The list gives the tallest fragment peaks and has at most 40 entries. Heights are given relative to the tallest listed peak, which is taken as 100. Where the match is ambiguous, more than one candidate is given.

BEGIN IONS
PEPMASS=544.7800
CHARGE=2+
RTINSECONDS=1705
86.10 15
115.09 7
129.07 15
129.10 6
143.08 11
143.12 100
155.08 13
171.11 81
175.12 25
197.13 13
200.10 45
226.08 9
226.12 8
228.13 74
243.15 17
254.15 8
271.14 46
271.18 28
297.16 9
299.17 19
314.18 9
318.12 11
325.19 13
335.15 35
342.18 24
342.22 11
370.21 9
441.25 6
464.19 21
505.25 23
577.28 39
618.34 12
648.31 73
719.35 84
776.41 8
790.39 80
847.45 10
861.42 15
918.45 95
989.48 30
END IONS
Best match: VAGAAAALEC[+57.0215]R
Chance of being right: 99%
Formula: C44H77N15O15S
Matched intensity: 84%
Bond coverage: 10 of 10
Protein: Flavin reductase like domain-containing protein (Pden_3621, A1B844)
Residues: 148-158
Order not shown by the fragments: none
Identified fragments: 86.10 (immonium L/I); 115.09 (AA-CO internal); 129.07 (AG internal); 143.08 (AA internal); 143.12 (a2); 171.11 (b2); 175.12 (y1); 200.10 (AGA internal); 228.13 (b3); 271.14 (AGAA internal); 271.18 (a4); 299.17 (b4); 318.12 (y2-NH3); 335.15 (y2); 342.22 (a5); 370.21 (b5); 441.25 (b6); 464.19 (y3); 577.28 (y4); 648.31 (y5); 719.35 (y6); 790.39 (y7); 861.42 (y8); 918.45 (y9); 989.48 (y10)
Probable co-eluting peptide: ENAGTLGAAMR (2+, m/z 545.77): 505.25 (y5); 618.34 (y6); 776.41 (y8); 847.45 (y9)

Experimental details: The specimen is from Paracoccus denitrificans PD1222. Recorded for this sample: strain: PD1222; material: cells; time: mid-exponential phase; extract: SDS lysate, tryptic peptides (SP3). The digestion used trypsin. Mass spectrometer used: Q Exactive.